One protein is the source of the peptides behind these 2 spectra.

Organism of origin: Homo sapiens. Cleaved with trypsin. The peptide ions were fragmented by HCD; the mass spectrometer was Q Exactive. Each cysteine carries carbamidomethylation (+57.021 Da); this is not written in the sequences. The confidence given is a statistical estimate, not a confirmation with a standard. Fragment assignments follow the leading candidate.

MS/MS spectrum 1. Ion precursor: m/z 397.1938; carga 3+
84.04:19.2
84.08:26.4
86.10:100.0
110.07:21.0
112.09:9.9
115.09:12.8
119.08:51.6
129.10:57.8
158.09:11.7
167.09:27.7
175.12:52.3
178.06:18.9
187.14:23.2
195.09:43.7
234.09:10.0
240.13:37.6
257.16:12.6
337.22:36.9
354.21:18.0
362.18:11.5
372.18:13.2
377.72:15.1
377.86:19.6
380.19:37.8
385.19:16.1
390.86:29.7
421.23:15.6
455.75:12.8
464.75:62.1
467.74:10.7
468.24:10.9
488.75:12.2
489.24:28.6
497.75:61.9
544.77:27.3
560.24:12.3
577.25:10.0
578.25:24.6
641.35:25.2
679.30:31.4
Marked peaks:
- y1+ +R, 175.12
- y5+, 641.35
- y6++ +L, 377.72
- y7++ +S, 421.23
- y8++ +S, 464.75
- y9++ +C, 544.77
- y1-NH3+, 158.09
- y8-H2O++, 455.75
- a2+, 234.09
- imm K-NH3, 84.08
- imm L/I, 86.10
- imm H, 110.07
- imm R-NH3, 112.09
Best match: TCSSLSNHKR
Assignment confidence: probable

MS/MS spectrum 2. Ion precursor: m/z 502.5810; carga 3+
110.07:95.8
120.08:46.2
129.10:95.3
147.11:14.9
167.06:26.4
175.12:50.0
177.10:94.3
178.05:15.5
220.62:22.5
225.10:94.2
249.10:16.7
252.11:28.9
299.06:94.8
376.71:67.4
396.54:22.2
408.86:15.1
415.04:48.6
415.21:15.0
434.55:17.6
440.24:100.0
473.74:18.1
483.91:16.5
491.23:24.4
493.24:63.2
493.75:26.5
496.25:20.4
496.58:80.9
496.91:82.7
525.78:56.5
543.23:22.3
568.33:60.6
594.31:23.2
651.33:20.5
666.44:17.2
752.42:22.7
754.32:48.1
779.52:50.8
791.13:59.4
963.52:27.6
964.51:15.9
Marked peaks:
- y1+ +R, 175.12
- y3+ +HQ, 440.24
- y3++, 220.62
- y4+ +K, 568.33
- y6+ +PS, 752.42
- y6++, 376.71
- y8+ +PN, 963.52
- y9++ +S, 525.78
- y10++ +H, 594.31
- y10+++, 396.54
- y11++ +N, 651.33
- y11+++, 434.55
- b5+, 543.23
- b7+ +PN, 754.32
- y8-NH3++, 473.74
- a2+, 177.10
- prec-H2O+++, 496.58
- prec-NH3+++, 496.91
- internal HS, 225.10
- internal NH, 252.11
- imm H, 110.07
- imm F, 120.08
Best match: GFNHSPNPSKHQR
Assignment confidence: confident

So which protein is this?
Zinc finger protein 195 (ZNF195, O14628).

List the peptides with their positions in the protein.
GFNHSPNPSKHQR (390-402), TCSSLSNHKR (477-486).

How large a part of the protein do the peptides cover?
4% coverage, from 23 of 629 residues.